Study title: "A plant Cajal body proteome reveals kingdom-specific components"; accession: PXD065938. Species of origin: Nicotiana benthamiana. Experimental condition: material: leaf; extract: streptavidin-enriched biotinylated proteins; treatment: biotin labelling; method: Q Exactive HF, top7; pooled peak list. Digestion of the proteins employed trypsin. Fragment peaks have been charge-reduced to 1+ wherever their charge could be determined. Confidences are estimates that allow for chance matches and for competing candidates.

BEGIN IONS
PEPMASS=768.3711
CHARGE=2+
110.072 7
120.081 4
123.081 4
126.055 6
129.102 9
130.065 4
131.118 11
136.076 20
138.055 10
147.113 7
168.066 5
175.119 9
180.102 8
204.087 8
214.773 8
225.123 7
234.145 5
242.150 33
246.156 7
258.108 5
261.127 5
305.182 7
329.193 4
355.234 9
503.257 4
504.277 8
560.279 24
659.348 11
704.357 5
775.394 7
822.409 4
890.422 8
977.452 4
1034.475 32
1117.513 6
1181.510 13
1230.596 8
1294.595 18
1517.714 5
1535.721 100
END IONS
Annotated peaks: 129.102 -> y1-H2O | 147.113 -> y1 | 225.123 -> b2-NH3 | 234.145 -> y2 | 242.150 -> b2 | 258.108 -> internal DAA | 305.182 -> y3 | 355.234 -> b3 | 504.277 -> y5 | 704.357 -> y7 | 775.394 -> y8 | 890.422 -> y9 | 977.452 -> y10 | 1034.475 -> y11 | 1117.513 -> y12-CH4SO | 1181.510 -> y12 | 1230.596 -> y13-CH4SO | 1294.595 -> y13
Putative peptide: LQLM(+15.99)GSDAAEAQASK - 0.99
Modified residues: oxidation on M4; Formula: C62H106N18O25S; Monoisotopic mass: 1534.7297 Da; Error: -1.4 ppm; Intensity explained: 42%; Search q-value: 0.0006; Neutral mass: 1534.728 Da